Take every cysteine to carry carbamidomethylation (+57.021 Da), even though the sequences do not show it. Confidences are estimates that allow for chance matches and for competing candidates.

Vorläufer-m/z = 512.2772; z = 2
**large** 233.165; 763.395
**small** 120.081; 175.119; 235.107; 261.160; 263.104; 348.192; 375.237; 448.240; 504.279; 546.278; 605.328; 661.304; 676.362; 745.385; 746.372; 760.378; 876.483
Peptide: FISATETVR (almost certain)
Molecular formula: C45H74N12O15
Mass error: +0.2 ppm
Intensity explained: 89%
Bond coverage: 7 of 8
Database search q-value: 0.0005
Peak labels: 120.08 is imm. F, 175.12 is y(1), 233.17 is a(2), 261.16 is b(2), 348.19 is b(3), 375.24 is y(3), 504.28 is y(4), 605.33 is y(5), 676.36 is y(6), 745.39 is y(7)-H2O, 746.37 is y(7)-NH3, 763.40 is y(7), 876.48 is y(8)

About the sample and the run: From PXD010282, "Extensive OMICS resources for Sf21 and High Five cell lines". Species listed for the study: Spodoptera frugiperda and Trichoplusia ni. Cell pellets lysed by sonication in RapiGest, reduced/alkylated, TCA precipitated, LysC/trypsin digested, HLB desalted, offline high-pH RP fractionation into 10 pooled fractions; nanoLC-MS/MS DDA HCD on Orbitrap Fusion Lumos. The sample: strain: High Five; material: cells; extract: tryptic peptides, high pH reversed-phase prefractionated; method: MaxQuant Andromeda peak list, HCD FTMS. Digestion of the proteins employed trypsin. The peak lists were processed by MaxQuant, which moves fragments of known charge to their 1+ m/z.